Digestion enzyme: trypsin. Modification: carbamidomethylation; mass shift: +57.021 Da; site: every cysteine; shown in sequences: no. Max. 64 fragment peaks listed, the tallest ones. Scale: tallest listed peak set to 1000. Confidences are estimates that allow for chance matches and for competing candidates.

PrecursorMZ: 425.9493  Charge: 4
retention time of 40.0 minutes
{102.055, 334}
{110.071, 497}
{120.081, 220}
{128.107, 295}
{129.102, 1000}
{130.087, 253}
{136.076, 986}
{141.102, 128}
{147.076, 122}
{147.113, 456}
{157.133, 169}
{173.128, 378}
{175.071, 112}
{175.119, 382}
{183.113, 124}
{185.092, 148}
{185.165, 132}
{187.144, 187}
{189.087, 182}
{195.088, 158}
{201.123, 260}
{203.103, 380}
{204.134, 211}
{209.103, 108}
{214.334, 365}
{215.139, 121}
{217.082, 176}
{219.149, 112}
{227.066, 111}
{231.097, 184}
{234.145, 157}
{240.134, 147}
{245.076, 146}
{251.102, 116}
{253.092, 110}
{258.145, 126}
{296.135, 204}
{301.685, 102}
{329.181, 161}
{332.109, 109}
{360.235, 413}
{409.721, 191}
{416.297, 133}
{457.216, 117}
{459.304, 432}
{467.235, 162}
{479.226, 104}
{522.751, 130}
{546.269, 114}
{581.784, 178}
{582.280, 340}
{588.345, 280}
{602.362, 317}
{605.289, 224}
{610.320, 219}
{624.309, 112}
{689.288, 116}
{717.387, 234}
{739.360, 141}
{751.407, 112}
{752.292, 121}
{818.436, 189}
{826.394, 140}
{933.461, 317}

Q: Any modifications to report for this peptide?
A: Nope.

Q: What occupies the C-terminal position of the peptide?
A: Lysine, written K.

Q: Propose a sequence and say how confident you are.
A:
  TGHYTEVSSEDYKGK (99%)

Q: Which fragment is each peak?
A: 102.055 -> immonium E, 110.071 -> immonium H, 129.102 -> y1-H2O, 130.087 -> y1-NH3, 136.076 -> immonium Y, 147.113 -> y1, 204.134 -> y2, 296.135 -> b3, 332.109 -> internal SED, 457.216 -> y8++, 610.320 -> y5, 689.288 -> b6, 739.360 -> y6, 826.394 -> y7
Looks chimeric with: VTPAHDTNDYEVGKR/4 at m/z 426.21, with 175.119 -> y1, 201.123 -> b2, 360.235 -> y3, 459.304 -> y4, 588.345 -> y5, 751.407 -> y6